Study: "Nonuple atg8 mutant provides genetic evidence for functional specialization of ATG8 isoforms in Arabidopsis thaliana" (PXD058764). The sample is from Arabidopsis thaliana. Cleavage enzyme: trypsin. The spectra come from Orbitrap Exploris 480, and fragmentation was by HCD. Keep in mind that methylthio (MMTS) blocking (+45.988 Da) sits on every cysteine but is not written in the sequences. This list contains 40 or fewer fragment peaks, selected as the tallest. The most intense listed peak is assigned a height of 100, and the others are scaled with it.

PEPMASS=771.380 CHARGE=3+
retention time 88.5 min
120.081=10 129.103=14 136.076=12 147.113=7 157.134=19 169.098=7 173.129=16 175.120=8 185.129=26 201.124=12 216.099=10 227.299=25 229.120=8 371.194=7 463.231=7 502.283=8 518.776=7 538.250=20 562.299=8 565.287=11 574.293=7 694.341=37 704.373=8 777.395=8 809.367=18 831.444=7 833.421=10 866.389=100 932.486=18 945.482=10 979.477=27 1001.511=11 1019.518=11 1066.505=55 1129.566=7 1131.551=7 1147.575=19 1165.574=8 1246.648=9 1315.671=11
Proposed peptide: LAADPHVEVSQVSIGDGVTLCR [high, 90%]
Calculated monoisotopic mass: 2311.1301 Da | Explained intensity: 81% | Cleavages seen: 14 of 21 | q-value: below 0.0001 | Protein match: S-adenosyl-L-methionine-dependent methyltransferases superfamily protein (At1g24735, F4IAT4) | Organism: Arabidopsis thaliana
Fragment annotation: 175.120 (y1); 538.250 (y4); 694.341 (y6); 809.367 (y7); 866.389 (y8); 979.477 (y9); 1066.505 (y10); 1165.574 (y11); 185.129 (b2); 371.194 (b4); 704.373 (b7); 833.421 (b8); 932.486 (b9); 1019.518 (b10); 1147.575 (b11); 574.293 (b11 2+); 1246.648 (b12); 1001.511 (b10-H2O); 1129.566 (b11-H2O); 565.287 (b11-H2O 2+); 1315.671 (b13-H2O); 157.134 (a2); 173.129 (internal SI-CO); 201.124 (internal SI); 216.099 (internal SQ); 229.120 (internal VE); 463.231 (internal PHVE); 562.299 (internal PHVEV)